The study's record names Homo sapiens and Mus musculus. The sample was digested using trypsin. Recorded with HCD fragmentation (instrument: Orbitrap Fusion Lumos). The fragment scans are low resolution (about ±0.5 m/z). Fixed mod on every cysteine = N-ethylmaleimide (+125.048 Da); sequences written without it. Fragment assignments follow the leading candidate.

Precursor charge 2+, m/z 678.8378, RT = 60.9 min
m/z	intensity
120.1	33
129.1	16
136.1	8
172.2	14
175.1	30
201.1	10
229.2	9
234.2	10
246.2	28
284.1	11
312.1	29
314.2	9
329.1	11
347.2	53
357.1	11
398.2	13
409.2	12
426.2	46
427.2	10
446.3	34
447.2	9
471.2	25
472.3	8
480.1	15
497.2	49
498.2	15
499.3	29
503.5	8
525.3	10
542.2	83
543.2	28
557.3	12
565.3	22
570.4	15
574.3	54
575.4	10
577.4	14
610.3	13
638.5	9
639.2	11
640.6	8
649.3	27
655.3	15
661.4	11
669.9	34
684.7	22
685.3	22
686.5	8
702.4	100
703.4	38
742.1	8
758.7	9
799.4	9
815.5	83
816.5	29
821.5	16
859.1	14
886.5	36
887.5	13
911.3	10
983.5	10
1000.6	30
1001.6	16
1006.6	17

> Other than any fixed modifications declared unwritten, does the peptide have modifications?
No modification to report.

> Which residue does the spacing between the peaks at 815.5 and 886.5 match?
The residue mass of alanine (A) is 71.0, which matches the gap of 71.0.

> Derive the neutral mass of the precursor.
The calculation (m/z − 1.00728) × 2 returns 1355.661 Da.

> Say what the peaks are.
y(6) (702.4), y(7) (815.5), b(4) (542.2), y(5) (574.3), y(3) (347.2), y(6) isotope (703.4), y(8) (886.5), parent-H2O++ (669.9), y(4) (446.3), y(1) (175.1), y(9) (1000.6), y(7) isotope (816.5), y(2) (246.2), b(4) isotope (543.2), b(3) (471.2), y(6)-NH3 (685.3), y(9) isotope (1001.6), b(5) (655.3), y(8) isotope (887.5), y(5)-NH3 (557.3), b(2) (357.1), a(2) (329.1), y(5) isotope (575.4), b(7) (911.3), y(9)-NH3 (983.5), a(1) (201.1), b(4)-NH3 (525.3), y(4) isotope (447.2), y(6)-NH3 isotope (686.5), b(3) isotope (472.3)

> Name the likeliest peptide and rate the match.
CQNALQQVTAR [99%]

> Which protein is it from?
Glutamine--fructose-6-phosphate aminotransferase [isomerizing] 2 (GFPT2, O94808, Homo sapiens), residues 603 to 613; it is shared, with other genes numbering 1.

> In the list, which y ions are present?
y1, y2, y3, y4, y5, y6, y7, y8 and y9.

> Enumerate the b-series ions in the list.
b2, b3, b4, b5 and b7.

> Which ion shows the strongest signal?
The ion y(6) accounts for m/z 702.4: the last 6 residues (QQVTAR), charge 1+.